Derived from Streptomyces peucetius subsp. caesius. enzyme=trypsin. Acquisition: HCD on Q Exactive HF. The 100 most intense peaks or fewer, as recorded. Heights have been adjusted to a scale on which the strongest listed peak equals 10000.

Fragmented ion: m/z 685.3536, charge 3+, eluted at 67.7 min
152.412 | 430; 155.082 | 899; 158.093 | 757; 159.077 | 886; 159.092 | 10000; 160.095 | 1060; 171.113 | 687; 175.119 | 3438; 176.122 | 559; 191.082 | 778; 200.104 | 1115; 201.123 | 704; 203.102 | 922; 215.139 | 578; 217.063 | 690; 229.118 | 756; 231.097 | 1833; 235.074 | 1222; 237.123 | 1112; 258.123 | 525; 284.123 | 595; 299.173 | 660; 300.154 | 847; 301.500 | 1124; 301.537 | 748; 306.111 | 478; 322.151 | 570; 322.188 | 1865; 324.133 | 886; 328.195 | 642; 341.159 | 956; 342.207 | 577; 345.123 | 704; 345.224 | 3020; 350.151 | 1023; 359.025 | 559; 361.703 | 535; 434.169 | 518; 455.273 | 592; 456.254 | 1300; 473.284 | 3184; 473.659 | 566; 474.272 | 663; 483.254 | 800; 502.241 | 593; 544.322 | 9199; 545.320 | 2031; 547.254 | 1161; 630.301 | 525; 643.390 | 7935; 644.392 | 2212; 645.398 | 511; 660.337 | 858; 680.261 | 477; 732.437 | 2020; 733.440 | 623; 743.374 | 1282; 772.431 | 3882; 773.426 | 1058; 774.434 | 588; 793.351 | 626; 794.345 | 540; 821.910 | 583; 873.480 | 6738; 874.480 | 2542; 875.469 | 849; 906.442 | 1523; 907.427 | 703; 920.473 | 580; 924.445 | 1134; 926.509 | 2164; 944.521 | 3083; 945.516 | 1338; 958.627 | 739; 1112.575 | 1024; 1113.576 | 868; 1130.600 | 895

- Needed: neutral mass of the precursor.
  2053.039 Da, calculated as (m/z − 1.00728) × 3.

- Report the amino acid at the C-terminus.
  Arginine (R)

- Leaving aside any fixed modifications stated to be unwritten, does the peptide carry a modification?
  Yes. To be listed: oxidation on M5.

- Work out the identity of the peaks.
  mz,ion
175.119,y1+
345.224,y3+
473.284,y4+
544.322,y5+
643.390,y6+
772.431,y7+
873.480,y8+
944.521,y9+
1130.600,y10+
200.104,b3+
434.169,b5+
547.254,b6+
660.337,b7+
924.445,b9+
158.093,y1-NH3+
328.195,y3-NH3+
455.273,y4-H2O+
456.254,y4-NH3+
926.509,y9-H2O+
1112.575,y10-H2O+
875.469,y15-H2O++
483.254,b6-CH4SO+
743.374,b8-H2O+
906.442,b9-H2O+
159.077,internal AS
171.113,internal VA
201.123,internal EV-CO
203.102,internal TE-CO
215.139,internal LT
217.063,internal SM[+15.9949]-H2O
229.118,internal EV
231.097,internal TE
235.074,internal SM[+15.9949]
258.123,internal WA
299.173,internal VAQ
300.154,internal EVA
306.111,internal ASM[+15.9949]
350.151,internal YW
159.092,imm. W
160.095,imm. W iso1
176.122,y1+ iso1
644.392,y6+ iso1
645.398,y6+ iso2
874.480,y8+ iso1
1113.576,y10-H2O+ iso1

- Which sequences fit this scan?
  AGASM[+15.9949]ILTYWATEVAQGLR
Confidence: high, 99%

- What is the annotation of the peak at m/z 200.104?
  m/z 200.104, ion b3+, the first 3 residues (AGA), charge 1+.

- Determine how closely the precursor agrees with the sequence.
  The expected m/z is 685.3507, making the error +4.2 ppm.

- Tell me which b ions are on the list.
  b3, b5, b6, b7 and b9.